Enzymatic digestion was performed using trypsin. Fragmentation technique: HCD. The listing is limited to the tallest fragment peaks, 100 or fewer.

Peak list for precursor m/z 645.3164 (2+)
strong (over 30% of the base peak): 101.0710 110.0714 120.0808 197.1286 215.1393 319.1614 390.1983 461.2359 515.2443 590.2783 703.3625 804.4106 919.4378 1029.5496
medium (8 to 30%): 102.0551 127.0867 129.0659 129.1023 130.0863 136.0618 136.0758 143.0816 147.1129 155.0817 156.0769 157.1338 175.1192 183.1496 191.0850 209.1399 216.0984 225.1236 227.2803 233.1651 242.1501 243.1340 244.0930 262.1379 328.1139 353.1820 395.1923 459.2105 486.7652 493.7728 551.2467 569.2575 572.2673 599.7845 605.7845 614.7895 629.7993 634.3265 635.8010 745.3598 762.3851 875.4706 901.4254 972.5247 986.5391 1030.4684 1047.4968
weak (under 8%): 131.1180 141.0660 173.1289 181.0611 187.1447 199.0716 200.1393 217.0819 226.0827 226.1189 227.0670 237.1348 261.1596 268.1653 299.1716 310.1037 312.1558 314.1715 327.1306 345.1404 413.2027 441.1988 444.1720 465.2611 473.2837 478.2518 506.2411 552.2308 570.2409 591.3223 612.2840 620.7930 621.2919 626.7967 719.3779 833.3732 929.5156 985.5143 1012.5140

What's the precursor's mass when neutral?
M = (m/z − 1.00728) × 2 = 1288.618 Da.

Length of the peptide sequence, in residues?
12 residues.

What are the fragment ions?
y1	147.11
y2	262.14
y3	319.16
y4	390.20
y5	461.24
y6	590.28
y7	703.36
y8	804.41
y9	919.44
y10	1047.50
b2	243.13
y1-18	129.10
y1-17	130.09
y6-18	572.27
y9-18	901.43
y10-17	1030.47
y10-18^2	515.24
b2-18	225.12
b3-18	353.18
b5-18	569.26
b5-17	570.24
a1	102.06
a2	215.14
int. AG	129.07
int. AA	143.08
int. DT-18	199.07
int. QD-28	216.10
int. DT	217.08
int. LQ	242.15
int. QD	244.09
int. LEA	314.17
int. QDT-18	327.13
int. QDT	345.14
int. DTLE	459.21
immonium Q	101.07

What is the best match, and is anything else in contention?
ELQDTLEAAGDK
Confidence in the match: 99%

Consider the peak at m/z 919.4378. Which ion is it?
For m/z 919.4378, the assignment is y9: the last 9 residues (DTLEAAGDK), charge 1+.

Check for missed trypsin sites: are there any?
No missed cleavages.

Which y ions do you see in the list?
y1, y2, y3, y4, y5, y6, y7, y8, y9 and y10.